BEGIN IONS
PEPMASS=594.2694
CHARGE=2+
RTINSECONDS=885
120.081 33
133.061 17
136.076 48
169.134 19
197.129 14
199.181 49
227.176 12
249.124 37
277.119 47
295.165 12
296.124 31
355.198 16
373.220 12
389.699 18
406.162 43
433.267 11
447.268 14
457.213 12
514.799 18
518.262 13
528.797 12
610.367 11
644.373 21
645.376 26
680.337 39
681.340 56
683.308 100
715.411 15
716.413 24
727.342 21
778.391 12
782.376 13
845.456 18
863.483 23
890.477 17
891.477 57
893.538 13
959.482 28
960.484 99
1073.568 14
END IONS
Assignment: FEEVPEKYM[Oxidation] [98%]
Chemical formula: C54H78N10O18S; Precursor mass error: +2.2 ppm; Share of listed intensity explained: 33%; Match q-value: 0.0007; Source protein: Aldehyde:ferredoxin oxidoreductase (SAMN02745218_01083, A0A1M4XGF2); Location: 16-24; Residues whose order the peaks leave open: F1-E2, P5-E6, K7-M9
Assignments: [(120.08, "imm(F)"), (136.08, "imm(Y)"), (249.12, "a2"), (277.12, "b2"), (355.20, "int. PEK"), (406.16, "b3"), (457.21, "y3"), (518.26, "int. PEKY"), (683.31, "y5"), (782.38, "y6")]

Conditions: The sample: organism: Desulfofundulus kuznetsovii; strain: TPOSR; material: cells; genotype: wild type; treatment: electron donor: butanol; dose: 5 mM; medium: sulfate basal medium with cobalt and vitamin B12; time: mid-exponential phase; setting: 55 °C. The digestion used trypsin. Run on Orbitrap Exploris 480, fragmented with HCD.